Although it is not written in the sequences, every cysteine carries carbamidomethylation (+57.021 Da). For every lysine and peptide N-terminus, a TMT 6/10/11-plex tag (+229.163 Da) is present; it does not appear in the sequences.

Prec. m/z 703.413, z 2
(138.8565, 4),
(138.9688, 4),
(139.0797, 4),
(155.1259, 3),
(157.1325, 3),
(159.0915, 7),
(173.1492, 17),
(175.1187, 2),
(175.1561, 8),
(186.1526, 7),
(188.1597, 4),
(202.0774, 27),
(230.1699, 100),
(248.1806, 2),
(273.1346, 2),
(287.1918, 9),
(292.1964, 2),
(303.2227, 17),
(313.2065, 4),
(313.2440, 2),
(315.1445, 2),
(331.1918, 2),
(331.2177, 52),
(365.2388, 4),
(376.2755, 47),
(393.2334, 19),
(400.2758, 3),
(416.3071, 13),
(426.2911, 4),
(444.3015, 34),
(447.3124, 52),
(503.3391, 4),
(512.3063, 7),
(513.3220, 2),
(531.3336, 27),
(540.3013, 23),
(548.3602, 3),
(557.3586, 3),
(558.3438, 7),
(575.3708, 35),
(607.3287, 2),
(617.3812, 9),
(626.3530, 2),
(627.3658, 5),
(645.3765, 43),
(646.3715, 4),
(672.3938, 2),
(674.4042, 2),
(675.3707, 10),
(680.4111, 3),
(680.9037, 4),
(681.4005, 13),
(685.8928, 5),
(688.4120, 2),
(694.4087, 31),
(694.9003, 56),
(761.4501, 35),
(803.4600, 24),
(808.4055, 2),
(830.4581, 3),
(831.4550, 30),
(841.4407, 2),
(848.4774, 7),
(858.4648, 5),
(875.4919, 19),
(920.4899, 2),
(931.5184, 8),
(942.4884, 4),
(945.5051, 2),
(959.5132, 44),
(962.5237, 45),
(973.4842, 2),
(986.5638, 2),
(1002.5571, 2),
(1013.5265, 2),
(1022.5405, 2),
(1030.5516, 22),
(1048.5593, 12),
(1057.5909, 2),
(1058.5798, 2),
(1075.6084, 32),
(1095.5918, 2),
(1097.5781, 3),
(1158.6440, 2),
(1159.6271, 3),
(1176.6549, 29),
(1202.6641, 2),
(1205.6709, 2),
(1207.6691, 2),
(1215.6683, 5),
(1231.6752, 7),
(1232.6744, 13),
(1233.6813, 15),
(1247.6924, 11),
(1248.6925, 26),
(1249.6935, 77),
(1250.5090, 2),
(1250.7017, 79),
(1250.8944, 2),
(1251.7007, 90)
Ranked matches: {"TLSNWQAK": "99%"}
Calculated monoisotopic mass: 1404.8131 Da
Intensity explained: 57%
Bond coverage: 7 of 7
Protein: TonB-dependent siderophore receptor (EU348_19685, A0A411DSC4)
Residues: 330-337
Precursor neutral mass: 1404.811 Da
Fragment matches:
159.0915 imm(W)
230.1699 intact tag
303.2227 a1+
315.1445 WQ internal
331.2177 b1+
376.2755 y1+
416.3071 a2+
426.2911 b2-H2O+
444.3015 b2+
447.3124 y2+
503.3391 a3+
513.3220 b3-H2O+
531.3336 b3+
557.3586 y3-H2O+
558.3438 y3-NH3+
575.3708 y3+
617.3812 a4+
627.3658 b4-H2O+
645.3765 b4+
694.4087 precursor-H2O++
694.9003 precursor-NH3++
761.4501 y4+
803.4600 a5+
831.4550 b5+
858.4648 y5-NH3+
875.4919 y5+
931.5184 a6+
942.4884 b6-NH3+
945.5051 y6-NH3+
959.5132 b6+
962.5237 y6+
1002.5571 a7+
1013.5265 b7-NH3+
1030.5516 b7+
1057.5909 y7-H2O+
1058.5798 y7-NH3+
1075.6084 y7+

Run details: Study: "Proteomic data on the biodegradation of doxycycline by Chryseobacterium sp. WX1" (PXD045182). Species: Chryseobacterium sp. P567. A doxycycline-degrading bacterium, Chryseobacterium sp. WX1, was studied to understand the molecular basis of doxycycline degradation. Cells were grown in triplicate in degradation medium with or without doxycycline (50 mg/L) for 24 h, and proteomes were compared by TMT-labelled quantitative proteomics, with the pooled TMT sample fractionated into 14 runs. Sample conditions: strain: WX1; material: cells; time: 24 h; medium: doxycycline degradation medium. The proteins had been digested by trypsin. These are HCD spectra acquired on Orbitrap Exploris 480.